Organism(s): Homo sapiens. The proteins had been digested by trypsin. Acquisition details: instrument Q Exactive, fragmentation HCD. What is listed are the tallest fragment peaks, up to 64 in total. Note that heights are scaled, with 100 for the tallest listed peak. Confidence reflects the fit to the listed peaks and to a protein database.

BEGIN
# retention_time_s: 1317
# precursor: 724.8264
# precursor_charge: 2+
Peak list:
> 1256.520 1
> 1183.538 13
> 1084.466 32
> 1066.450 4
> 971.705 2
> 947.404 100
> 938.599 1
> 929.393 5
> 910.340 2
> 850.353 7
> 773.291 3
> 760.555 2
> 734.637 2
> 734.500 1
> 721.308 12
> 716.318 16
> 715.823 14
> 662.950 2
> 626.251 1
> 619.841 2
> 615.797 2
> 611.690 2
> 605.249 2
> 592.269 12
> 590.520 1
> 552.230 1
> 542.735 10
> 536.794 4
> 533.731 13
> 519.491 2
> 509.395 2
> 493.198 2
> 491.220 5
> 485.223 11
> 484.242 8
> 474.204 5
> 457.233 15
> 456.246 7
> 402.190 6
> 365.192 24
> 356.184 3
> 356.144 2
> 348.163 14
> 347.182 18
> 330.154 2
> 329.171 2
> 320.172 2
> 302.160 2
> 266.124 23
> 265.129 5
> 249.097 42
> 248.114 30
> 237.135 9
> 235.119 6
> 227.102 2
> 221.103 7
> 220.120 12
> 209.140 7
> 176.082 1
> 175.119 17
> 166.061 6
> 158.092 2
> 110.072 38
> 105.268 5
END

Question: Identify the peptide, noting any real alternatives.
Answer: QHVHPEETGGSDR
Est. probability: 0.99

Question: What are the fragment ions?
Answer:
mz,ion
110.072,Imm-H
158.092,y1-NH3
175.119,y1
209.140,int. HV-CO
227.102,int. PE
235.119,int. HP
237.135,int. HV
248.114,b2-H2O
249.097,b2-NH3
266.124,b2
347.182,b3-H2O
348.163,b3-NH3
356.144,int. PEE
365.192,b3
474.204,y9²⁺
484.242,b4-H2O
485.223,b4-NH3
491.220,y5
533.731,y10-H2O²⁺
542.735,y10²⁺
592.269,y6
715.823,p-H2O²⁺
716.318,p-NH3²⁺
721.308,y7
850.353,y8
929.393,y9-H2O
947.404,y9
1066.450,y10-H2O
1084.466,y10
1183.538,y11
1256.520,b12-H2O

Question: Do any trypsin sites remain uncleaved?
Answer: No missed cleavages.